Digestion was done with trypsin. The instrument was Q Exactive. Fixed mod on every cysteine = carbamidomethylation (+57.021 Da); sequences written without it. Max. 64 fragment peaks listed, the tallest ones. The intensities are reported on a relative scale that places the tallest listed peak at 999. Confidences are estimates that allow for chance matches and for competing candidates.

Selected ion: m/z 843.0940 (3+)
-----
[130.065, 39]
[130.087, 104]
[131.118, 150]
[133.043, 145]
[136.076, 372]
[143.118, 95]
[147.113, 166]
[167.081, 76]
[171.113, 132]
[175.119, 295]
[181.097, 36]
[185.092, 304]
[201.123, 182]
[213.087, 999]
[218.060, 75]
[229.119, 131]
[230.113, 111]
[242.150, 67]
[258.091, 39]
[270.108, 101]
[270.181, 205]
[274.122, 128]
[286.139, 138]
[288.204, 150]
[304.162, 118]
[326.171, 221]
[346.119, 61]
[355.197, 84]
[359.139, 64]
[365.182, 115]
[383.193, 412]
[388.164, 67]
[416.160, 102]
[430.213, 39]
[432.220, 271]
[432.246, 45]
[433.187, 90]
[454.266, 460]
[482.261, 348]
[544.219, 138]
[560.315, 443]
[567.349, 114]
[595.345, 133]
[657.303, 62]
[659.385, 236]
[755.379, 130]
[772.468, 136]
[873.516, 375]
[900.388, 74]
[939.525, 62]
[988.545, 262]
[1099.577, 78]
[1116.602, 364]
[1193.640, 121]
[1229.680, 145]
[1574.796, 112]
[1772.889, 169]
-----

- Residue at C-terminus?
  That is arginine (R).

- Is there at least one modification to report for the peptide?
  No modifications to list.

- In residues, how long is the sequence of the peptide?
  22 residues.

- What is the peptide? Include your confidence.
  PDLGVLCPTGCQLQDTLVKQER (secure)

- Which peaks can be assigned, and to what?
  133.043 immonium C(cam)
143.118 int. LG-CO
171.113 int. LG
175.119 y1+
185.092 a2+
201.123 int. DL-CO
213.087 b2+
218.060 int. GC
229.119 int. DL
242.150 int. QL
258.091 int. CP
270.181 int. LGV
274.122 int. LC
286.139 int. DLG
304.162 y2+
326.171 b3+
346.119 int. GCQ
355.197 a4+
359.139 int. CPT
365.182 b4-H2O+
383.193 b4+
416.160 int. CPTG
430.213 int. GVLC
432.220 y3+
454.266 a5+
482.261 b5+
544.219 int. PTGCQ
560.315 y4+
567.349 a6+
595.345 b6+
657.303 int. PTGCQL
659.385 y5+
755.379 b7+
772.468 y6+
873.516 y7+
988.545 y8+
1099.577 y9-NH3+
1116.602 y9+
1229.680 y10+
1574.796 y13+
1772.889 y15+

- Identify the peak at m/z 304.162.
  m/z 304.162 is y2+: the last 2 residues (ER), charge 1+.

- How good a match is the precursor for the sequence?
  Error in ppm: +1.2 (calculated m/z 843.0930).

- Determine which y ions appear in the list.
  y1, y2, y3, y4, y5, y6, y7, y8, y9, y10, y13 and y15.

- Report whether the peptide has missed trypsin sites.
  The number of missed sites is 1: after K19.